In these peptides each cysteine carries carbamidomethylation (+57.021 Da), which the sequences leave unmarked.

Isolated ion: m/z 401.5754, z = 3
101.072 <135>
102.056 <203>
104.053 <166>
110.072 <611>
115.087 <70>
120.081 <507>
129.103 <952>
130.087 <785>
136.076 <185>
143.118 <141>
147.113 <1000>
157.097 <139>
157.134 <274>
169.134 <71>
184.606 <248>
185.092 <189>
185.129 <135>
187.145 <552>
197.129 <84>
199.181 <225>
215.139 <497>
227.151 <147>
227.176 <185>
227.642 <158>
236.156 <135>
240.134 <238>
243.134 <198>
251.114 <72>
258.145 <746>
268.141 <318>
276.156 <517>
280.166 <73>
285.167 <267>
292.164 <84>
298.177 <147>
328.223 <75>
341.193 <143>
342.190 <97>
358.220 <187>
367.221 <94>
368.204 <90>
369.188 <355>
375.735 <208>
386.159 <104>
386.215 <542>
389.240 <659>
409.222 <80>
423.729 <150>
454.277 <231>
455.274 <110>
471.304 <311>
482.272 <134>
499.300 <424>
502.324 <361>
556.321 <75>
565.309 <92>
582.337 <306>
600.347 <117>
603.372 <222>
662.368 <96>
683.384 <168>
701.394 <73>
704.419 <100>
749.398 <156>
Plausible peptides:
1) QRTLTTLLEK (very high, 99%)
PTMs: none; Chemical formula: C52H95N15O17; Theoretical neutral mass: 1201.7030 Da; Intensity explained: 69%; Cleavages seen: 8 of 9; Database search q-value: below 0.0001
Peak assignments:
101.072 <135> <a1>
102.056 <203> <E immonium>
104.053 <166> <n/a>
110.072 <611> <n/a>
115.087 <70> <n/a>
120.081 <507> <n/a>
129.103 <952> <y1-H2O>
130.087 <785> <y1-NH3>
136.076 <185> <n/a>
143.118 <141> <n/a>
147.113 <1000> <y1>
157.097 <139> <n/a>
157.134 <274> <n/a>
169.134 <71> <n/a>
184.606 <248> <b3-H2O++>
185.092 <189> <n/a>
185.129 <135> <n/a>
187.145 <552> <internal TL-CO>
197.129 <84> <internal TL-H2O>
199.181 <225> <internal LL-CO>
215.139 <497> <internal TL>
227.151 <147> <n/a>
227.176 <185> <internal LL>
227.642 <158> <n/a>
236.156 <135> <n/a>
240.134 <238> <n/a>
243.134 <198> <internal LE>
251.114 <72> <n/a>
258.145 <746> <y2-H2O>
268.141 <318> <b2-NH3>
276.156 <517> <y2>
280.166 <73> <n/a>
285.167 <267> <b2>
292.164 <84> <b5-NH3++>
298.177 <147> <n/a>
328.223 <75> <internal TLL>
341.193 <143> <n/a>
342.190 <97> <n/a>
358.220 <187> <a3>
367.221 <94> <n/a>
368.204 <90> <b3-H2O>
369.188 <355> <b3-NH3>
375.735 <208> <n/a>
386.159 <104> <n/a>
386.215 <542> <b3>
389.240 <659> <y3>
409.222 <80> <n/a>
423.729 <150> <n/a>
454.277 <231> <n/a>
455.274 <110> <n/a>
471.304 <311> <a4>
482.272 <134> <b4-NH3>
499.300 <424> <b4>
502.324 <361> <y4>
556.321 <75> <n/a>
565.309 <92> <n/a>
582.337 <306> <b5-H2O>
600.347 <117> <b5>
603.372 <222> <y5>
662.368 <96> <n/a>
683.384 <168> <b6-H2O>
701.394 <73> <b6>
704.419 <100> <y6>
749.398 <156> <n/a>

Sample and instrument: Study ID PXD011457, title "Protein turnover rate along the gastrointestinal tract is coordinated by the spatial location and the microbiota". The material is from Mus musculus. Recorded for this sample: fraction: SAX fraction pH 11. The digest was prepared with trypsin. Fragmentation: HCD.